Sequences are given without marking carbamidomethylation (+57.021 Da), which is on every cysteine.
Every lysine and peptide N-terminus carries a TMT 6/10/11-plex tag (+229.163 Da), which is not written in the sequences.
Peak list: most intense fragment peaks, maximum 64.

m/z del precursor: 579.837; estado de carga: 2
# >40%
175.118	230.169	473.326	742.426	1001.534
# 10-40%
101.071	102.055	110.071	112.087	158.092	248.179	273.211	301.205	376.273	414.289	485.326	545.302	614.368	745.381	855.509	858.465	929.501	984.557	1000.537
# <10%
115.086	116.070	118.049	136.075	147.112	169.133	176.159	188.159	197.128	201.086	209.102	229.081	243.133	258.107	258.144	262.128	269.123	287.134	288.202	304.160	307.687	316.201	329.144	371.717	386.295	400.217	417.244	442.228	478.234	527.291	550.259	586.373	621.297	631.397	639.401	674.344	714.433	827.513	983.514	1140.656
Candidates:
1) AIAEQIER (prob. 99%)
Modified residues: only the fixed ones; Molecular formula: C47[13C]4H88N13[15N]O16; Protein match: Death domain-containing protein (NEMVEDRAFT_v1g239513, A7RN40); Taxon: Nematostella vectensis; Observed mass: 1157.659 Da; Residues whose order the peaks leave open: none
Fragment ions:
  101.07 Q immonium
  102.06 E immonium
  112.09 R-NH3 immonium
  158.09 y_1-NH3
  175.12 y_1
  201.09 int. AE
  230.17 whole tag
  243.13 int. IE
  258.11 int. EQ
  273.21 a_1
  287.13 y_2-NH3
  301.21 b_1
  304.16 y_2
  329.14 int. AEQ
  386.30 a_2
  400.22 y_3-NH3
  414.29 b_2
  417.24 y_3
  442.23 int. IAEQ
  485.33 b_3
  527.29 y_4-H2O
  545.30 y_4
  586.37 a_4
  614.37 b_4
  674.34 y_5
  714.43 a_5
  742.43 b_5
  745.38 y_6
  827.51 a_6
  855.51 b_6
  858.47 y_7
  984.56 b_7

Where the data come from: Sampled organism(s): Nematostella vectensis. Sample details: material: decellularized mesoglea (extracellular matrix). Proteins were subjected to digestion with trypsin. Instrument: Q Exactive.